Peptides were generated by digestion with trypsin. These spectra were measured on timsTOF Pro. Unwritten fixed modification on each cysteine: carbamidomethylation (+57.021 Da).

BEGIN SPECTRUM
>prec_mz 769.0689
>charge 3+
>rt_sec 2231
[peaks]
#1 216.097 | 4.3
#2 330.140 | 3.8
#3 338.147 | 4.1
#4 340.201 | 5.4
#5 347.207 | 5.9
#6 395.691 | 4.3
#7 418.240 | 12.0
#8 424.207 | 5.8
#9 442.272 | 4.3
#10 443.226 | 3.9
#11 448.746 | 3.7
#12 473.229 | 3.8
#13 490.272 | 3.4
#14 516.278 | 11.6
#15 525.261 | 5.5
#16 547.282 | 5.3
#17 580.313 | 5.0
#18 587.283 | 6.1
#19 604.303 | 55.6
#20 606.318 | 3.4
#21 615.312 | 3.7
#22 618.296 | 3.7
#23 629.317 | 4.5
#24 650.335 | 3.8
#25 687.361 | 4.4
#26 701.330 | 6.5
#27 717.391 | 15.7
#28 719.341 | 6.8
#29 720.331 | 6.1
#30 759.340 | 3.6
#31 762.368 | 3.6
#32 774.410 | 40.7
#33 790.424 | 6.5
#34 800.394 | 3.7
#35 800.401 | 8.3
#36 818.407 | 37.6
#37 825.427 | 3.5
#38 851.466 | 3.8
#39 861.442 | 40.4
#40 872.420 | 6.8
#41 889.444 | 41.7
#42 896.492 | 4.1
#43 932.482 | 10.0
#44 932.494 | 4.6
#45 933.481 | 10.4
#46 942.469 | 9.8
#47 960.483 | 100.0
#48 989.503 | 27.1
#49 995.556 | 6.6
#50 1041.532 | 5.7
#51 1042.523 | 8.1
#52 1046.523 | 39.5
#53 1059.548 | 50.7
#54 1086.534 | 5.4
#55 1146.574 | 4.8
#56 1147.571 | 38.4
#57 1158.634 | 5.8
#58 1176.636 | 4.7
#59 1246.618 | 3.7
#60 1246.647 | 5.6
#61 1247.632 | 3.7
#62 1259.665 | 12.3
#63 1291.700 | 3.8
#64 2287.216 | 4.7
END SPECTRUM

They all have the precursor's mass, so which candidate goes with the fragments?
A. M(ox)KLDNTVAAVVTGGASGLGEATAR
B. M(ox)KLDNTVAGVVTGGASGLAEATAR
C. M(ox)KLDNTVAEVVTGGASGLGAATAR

A. Series b and y, matched ions: 20 for A, 7 for B and 6 for C.

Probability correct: 99%
Identified fragments: 216.097 is NT internal, 347.207 is y3, 418.240 is y4, 547.282 is y5, 587.283 is y6-NH3, 604.303 is y6, 615.312 is y14-NH3++, 618.296 is b5, 650.335 is b13-NH3++, 687.361 is b14++, 701.330 is b6-H2O, 717.391 is y7, 719.341 is b6, 774.410 is y8, 800.394 is b7-H2O, 818.407 is b7, 861.442 is y9, 872.420 is b8-NH3, 889.444 is b8, 932.482 is y10, 933.481 is y10 iso1, 942.469 is b9-H2O, 960.483 is b9, 989.503 is y11, 995.556 is b10-CH4SO, 1041.532 is b10-H2O, 1042.523 is b10-NH3, 1046.523 is y12, 1059.548 is b10, 1147.571 is y13, 1246.647 is y14, 1259.665 is b12